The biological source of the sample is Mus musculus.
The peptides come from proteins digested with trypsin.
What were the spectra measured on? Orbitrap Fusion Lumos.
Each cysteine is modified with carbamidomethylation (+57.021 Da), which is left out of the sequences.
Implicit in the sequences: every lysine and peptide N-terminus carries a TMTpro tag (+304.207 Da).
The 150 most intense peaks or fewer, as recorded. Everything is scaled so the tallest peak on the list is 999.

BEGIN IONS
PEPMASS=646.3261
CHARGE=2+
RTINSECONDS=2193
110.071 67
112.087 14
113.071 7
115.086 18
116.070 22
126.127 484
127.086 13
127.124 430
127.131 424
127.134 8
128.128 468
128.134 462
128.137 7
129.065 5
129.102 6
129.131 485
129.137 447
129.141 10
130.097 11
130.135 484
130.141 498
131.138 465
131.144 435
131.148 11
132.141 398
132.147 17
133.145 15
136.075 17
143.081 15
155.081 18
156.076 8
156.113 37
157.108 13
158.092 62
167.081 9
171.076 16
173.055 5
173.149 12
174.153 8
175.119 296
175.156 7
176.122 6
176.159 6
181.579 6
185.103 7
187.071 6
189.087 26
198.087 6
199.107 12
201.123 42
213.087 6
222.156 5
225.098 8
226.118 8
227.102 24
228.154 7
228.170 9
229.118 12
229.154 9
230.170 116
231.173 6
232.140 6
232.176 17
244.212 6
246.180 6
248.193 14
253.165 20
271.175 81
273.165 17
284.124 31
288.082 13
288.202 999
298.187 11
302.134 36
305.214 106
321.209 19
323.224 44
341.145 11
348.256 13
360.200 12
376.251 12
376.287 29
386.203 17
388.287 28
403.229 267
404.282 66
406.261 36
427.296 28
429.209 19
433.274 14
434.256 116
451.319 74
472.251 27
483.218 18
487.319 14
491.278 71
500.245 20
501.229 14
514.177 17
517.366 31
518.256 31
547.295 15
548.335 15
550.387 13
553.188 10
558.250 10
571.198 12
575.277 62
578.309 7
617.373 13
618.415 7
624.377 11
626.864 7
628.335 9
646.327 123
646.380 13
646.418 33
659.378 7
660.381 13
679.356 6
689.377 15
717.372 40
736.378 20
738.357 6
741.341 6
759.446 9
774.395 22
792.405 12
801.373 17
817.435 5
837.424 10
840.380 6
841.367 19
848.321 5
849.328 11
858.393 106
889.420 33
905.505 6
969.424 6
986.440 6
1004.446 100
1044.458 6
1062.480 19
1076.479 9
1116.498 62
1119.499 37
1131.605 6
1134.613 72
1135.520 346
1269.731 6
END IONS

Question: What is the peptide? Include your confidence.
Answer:
1. EGPEGN(+0.98)DIR (secure)

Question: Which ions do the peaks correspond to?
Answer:
m/z 112.087: Imm-R-NH3
m/z 126.127: reporter
m/z 127.086: int(GP-CO)
m/z 127.124: reporter
m/z 127.131: reporter
m/z 127.134: reporter
m/z 128.128: reporter
m/z 128.134: reporter
m/z 128.137: reporter
m/z 129.131: reporter
m/z 129.137: reporter
m/z 129.141: reporter
m/z 130.135: reporter
m/z 130.141: reporter
m/z 131.138: reporter
m/z 131.144: reporter
m/z 131.148: reporter
m/z 132.141: reporter
m/z 132.147: reporter
m/z 133.145: reporter
m/z 155.081: int(GP)
m/z 157.108: y1-H2O
m/z 158.092: y1-NH3
m/z 173.055: int(GN(+0.98))
m/z 175.119: y1
m/z 176.122: y1 isotope
m/z 187.071: int(EG)
m/z 199.107: int(PE-CO)
m/z 201.123: int(DI-CO)
m/z 227.102: int(PE)
m/z 229.118: int(DI)
m/z 271.175: y2-NH3
m/z 284.124: int(GPE)
m/z 288.082: int(GN(+0.98)D)
m/z 288.202: y2
m/z 305.214: intact tag
m/z 341.145: int(GPEG)
m/z 386.203: y3-NH3
m/z 403.229: y3
m/z 406.261: a1
m/z 434.256: b1
m/z 491.278: b2
m/z 500.245: y4-H2O
m/z 501.229: y4-NH3
m/z 514.177: int(PEGN(+0.98)D)
m/z 518.256: y4
m/z 558.250: y5-NH3
m/z 575.277: y5
m/z 646.327: prec++
m/z 689.377: a4
m/z 717.372: b4
m/z 774.395: b5
m/z 801.373: y7
m/z 840.380: y8-H2O
m/z 841.367: y8-NH3
m/z 858.393: y8
m/z 889.420: b6
m/z 986.440: b7-H2O
m/z 1004.446: b7

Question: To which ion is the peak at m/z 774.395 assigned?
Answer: m/z 774.395 is identified as b5, representing the first 5 residues (EGPEG), charge 1+.

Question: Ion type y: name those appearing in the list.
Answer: y1, y2, y3, y4, y5, y7 and y8.

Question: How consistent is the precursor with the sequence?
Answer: 0.0 ppm, based on a calculated m/z of 646.3261.